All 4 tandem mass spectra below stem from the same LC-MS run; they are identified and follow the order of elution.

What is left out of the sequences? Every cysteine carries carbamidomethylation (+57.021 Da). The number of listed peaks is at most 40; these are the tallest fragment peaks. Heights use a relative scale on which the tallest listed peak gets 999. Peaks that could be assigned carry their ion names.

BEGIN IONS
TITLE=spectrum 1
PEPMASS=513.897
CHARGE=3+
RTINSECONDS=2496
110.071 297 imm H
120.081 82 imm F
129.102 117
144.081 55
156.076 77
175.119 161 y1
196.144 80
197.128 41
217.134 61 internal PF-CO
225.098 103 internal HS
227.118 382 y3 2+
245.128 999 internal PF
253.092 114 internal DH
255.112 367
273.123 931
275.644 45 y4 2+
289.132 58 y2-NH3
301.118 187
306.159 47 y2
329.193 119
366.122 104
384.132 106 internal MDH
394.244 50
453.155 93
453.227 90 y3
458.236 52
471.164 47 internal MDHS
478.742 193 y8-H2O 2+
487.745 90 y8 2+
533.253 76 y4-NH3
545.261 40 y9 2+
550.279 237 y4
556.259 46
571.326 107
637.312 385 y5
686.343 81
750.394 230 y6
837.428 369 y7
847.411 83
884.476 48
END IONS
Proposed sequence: (+43.01)-EFMDHSISPFMR
P(correct): 0.99
Mods: carbamylation on the N-terminus | Chemical formula: C67H98N18O20S2

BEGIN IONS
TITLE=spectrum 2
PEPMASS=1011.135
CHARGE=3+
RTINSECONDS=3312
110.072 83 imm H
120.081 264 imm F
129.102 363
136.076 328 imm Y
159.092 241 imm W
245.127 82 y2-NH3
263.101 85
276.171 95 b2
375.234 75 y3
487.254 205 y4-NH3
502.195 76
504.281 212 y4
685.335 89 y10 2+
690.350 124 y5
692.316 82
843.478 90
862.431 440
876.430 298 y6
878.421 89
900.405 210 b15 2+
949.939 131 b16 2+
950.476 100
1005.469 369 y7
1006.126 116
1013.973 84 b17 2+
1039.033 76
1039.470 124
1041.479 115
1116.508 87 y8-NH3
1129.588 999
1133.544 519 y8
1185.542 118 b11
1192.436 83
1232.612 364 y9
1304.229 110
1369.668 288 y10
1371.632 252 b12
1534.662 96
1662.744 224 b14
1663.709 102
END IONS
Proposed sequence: KFMVGEVSYGSWYQHVQEWWELSR
P(correct): 0.90
Mods: none | Chemical formula: C142H195N35O38S

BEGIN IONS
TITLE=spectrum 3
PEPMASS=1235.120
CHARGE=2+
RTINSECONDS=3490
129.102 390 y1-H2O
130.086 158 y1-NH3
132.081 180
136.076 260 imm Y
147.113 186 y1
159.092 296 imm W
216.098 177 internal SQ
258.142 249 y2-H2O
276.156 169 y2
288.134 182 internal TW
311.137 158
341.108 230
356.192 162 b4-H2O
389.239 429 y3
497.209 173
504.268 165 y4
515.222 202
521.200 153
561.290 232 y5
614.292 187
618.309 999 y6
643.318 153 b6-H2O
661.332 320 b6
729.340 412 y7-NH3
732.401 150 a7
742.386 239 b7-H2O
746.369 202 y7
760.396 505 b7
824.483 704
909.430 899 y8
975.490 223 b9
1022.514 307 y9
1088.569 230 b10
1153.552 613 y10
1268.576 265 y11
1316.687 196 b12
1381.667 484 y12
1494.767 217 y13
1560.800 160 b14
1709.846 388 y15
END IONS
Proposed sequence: KSGTTWVSQILDMIYQGGDLEK
P(correct): 0.99
Mods: none | Chemical formula: C109H173N27O36S

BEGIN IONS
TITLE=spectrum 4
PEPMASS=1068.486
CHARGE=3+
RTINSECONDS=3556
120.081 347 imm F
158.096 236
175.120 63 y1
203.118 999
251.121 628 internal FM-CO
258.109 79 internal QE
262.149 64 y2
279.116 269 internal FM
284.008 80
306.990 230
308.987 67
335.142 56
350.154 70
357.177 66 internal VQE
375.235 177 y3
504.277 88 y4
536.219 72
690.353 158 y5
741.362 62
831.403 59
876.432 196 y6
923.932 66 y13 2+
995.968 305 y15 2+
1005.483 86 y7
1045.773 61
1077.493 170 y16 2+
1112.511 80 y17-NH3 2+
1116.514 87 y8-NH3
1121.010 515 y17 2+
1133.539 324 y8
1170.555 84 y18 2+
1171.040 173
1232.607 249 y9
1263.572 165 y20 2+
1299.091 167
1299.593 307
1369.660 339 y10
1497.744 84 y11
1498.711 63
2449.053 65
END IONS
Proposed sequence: (+43.01)-EKFMVGEVSYGSWYQHVQEWWELSR
P(correct): 0.90
Mods: carbamylation on the N-terminus | Chemical formula: C148H203N37O42S

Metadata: Species: Homo sapiens. Fragmented by HCD.